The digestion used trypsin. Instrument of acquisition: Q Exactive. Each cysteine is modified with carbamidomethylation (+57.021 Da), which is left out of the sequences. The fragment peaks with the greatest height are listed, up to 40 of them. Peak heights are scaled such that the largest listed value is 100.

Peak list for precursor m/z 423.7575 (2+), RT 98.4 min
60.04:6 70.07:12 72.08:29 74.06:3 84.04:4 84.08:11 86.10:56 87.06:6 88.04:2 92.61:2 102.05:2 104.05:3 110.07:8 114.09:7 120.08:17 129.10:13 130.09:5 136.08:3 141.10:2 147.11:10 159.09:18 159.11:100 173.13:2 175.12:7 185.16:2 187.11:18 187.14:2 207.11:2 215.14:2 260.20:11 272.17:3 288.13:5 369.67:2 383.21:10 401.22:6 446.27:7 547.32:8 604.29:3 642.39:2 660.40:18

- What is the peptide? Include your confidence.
  SVLTWLK
Confidence: 0.99

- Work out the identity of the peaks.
  147.11  y1
260.20  y2
446.27  y3
547.32  y4
660.40  y5
187.11  b2
129.10  y1-H2O
130.09  y1-NH3
642.39  y5-H2O
60.04  a1
159.11  a2
187.14  internal LT-CO
215.14  internal LT
288.13  internal TW
383.21  internal LTW-H2O
401.22  internal LTW
72.08  Imm-V
74.06  Imm-T
84.08  Imm-K-NH3
86.10  Imm-L/I
159.09  Imm-W